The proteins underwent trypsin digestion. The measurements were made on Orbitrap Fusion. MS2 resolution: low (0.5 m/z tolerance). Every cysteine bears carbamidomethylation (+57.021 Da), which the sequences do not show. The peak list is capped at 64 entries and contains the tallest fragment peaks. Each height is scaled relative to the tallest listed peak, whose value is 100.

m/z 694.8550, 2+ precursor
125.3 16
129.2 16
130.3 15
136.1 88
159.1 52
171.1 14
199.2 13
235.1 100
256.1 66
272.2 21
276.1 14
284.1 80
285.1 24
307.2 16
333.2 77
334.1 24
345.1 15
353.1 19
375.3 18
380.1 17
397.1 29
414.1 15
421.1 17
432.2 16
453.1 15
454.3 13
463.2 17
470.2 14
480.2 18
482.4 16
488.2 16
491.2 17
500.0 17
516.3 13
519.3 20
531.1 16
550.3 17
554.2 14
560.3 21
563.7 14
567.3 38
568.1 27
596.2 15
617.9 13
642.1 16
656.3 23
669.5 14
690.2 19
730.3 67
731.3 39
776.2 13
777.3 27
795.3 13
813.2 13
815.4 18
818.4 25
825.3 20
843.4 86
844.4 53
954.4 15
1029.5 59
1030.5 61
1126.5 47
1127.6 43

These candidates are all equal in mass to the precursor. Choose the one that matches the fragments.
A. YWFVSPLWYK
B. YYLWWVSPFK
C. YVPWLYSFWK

Answer: C

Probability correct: 0.99
Assignments: {"y1-18": 129.2, "immonium W": 159.1, "a2": 235.1, "y2": 333.2, "y3-17": 463.2, "y3": 480.2, "y4": 567.3, "y5": 730.3, "y5 isotope": 731.3, "y6": 843.4, "y6 isotope": 844.4, "y7": 1029.5, "y8": 1126.5, "y8 isotope": 1127.6}